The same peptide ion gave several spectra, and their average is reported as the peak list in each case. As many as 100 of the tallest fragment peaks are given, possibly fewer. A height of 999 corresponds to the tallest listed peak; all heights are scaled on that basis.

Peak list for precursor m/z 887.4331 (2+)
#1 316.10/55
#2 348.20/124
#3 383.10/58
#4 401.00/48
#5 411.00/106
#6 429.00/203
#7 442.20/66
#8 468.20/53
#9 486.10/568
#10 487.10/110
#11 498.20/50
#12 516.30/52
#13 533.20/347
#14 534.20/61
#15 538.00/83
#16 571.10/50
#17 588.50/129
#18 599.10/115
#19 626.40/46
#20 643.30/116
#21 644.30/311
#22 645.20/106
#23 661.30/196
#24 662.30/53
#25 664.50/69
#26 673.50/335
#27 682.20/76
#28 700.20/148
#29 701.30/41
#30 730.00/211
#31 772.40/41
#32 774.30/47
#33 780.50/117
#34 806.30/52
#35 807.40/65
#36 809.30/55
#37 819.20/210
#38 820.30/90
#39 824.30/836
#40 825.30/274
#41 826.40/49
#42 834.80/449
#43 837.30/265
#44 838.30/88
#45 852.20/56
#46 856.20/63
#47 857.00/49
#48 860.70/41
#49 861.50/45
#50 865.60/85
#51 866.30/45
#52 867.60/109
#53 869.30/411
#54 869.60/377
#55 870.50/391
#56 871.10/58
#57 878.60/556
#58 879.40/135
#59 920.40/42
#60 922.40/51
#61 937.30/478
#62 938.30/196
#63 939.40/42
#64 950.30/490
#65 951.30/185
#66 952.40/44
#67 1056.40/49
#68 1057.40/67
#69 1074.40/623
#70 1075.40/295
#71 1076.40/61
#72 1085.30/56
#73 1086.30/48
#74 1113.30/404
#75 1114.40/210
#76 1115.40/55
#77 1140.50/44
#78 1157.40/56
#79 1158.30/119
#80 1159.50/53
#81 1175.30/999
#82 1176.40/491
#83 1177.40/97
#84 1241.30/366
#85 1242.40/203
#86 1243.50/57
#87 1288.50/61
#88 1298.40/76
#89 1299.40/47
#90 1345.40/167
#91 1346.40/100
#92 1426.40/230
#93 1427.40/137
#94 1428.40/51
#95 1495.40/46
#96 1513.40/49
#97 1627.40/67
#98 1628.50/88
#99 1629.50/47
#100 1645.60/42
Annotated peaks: y3 348.20 | y5 533.20 | y6 661.30 | y7 824.30 | y8 937.30 | y9 1074.40 | y9²⁺ 538.00 | y10 1175.30 | y10²⁺ 588.50 | y11 1288.50 | y12 1345.40 | y12²⁺ 673.50 | y13²⁺ 730.00 | y14²⁺ 780.50 | b3 316.10 | b4 429.00 | b5 486.10 | b6 599.10 | b7 700.20 | b8 837.30 | b9 950.30 | b10 1113.30 | b11 1241.30 | b12 1298.40 | b13 1426.40 | b14 1513.40 | b15 1627.40 | y6-H2O 643.30 | y7-H2O 806.30 | y8-NH3 920.40 | y9-H2O 1056.40 | y9-NH3 1057.40 | y10-H2O 1157.40 | y10-NH3 1158.30 | b4-H2O 411.00 | b5-H2O 468.20 | b7-H2O 682.20 | b8-H2O 819.20 | b14-H2O 1495.40 | a4 401.00 | a6 571.10 | a8 809.30 | a9 922.40 | prec-H2O²⁺ 878.60 | b5 iso1 487.10 | y5 iso1 534.20 | y6 iso1 662.30 | b7 iso1 701.30 | b8-H2O iso1 820.30 | y7 iso1 825.30 | b8 iso1 838.30 | y8 iso1 938.30 | b9 iso1 951.30 | y9 iso1 1075.40 | b10 iso1 1114.40 | y10-NH3 iso1 1159.50 | y10 iso1 1176.40 | b11 iso1 1242.40 | b12 iso1 1299.40 | y12 iso1 1346.40 | b13 iso1 1427.40
Call: C(+39.99)ATLGITHLYQGQSNK
Confidence: 99%
Modifications: cyclised carbamidomethylation on C1
Share of listed intensity explained: 75%
Backbone bonds with an ion: 14 of 15
Source protein: 3-deoxy-D-manno-octulosonate 8-phosphate phosphatase KdsC (kdsC, P0ABZ4)
Residues: 87-102
Protein's organism: Escherichia coli

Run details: Sample origin: Escherichia coli. Spectra were acquired by CID fragmentation. Fragments were measured at unit resolution, so match them within 0.5 m/z.